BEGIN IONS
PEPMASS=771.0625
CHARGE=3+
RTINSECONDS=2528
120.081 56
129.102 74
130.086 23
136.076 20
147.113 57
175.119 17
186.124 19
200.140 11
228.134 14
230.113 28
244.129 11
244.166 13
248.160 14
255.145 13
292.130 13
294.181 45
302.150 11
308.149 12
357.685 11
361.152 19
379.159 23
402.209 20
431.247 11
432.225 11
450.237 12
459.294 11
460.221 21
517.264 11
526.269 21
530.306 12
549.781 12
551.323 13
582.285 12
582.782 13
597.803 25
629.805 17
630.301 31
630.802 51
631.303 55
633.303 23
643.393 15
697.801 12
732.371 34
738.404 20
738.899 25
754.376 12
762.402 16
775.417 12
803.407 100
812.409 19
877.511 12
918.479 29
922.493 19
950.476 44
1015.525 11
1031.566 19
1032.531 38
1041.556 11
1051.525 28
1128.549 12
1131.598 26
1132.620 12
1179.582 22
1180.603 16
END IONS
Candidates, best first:
1. [Acetyl]-KTC[Carbamidomethyl]TTVAFTQVNSEDKGALAK (confidence 0.80)
2. K[Acetyl]TC[Carbamidomethyl]TTVAFTQVNSEDKGALAK (confidence 0.10)
The site of the modification is ambiguous.
Organism: Homo sapiens | Observed mass: 2310.166 Da
Explained peaks (best match): 120.08: Imm-F, 129.10: y1-H2O, 130.09: y1-NH3, 147.11: y1, 200.14: y2-H2O, 244.17: a2, 459.29: y5, 918.48: y9, 1032.53: y10, 1131.60: y11

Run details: The biological source of the sample is Homo sapiens. The sample: clinical group: histologically normal; time: adult; material: CD8+ T cells; extract: SDS-PAGE gel protein fractionation; method: gel fractionation, LTQ Orbitrap Elite; fraction: 18. The protein sample was treated with trypsin for digestion. These are HCD spectra.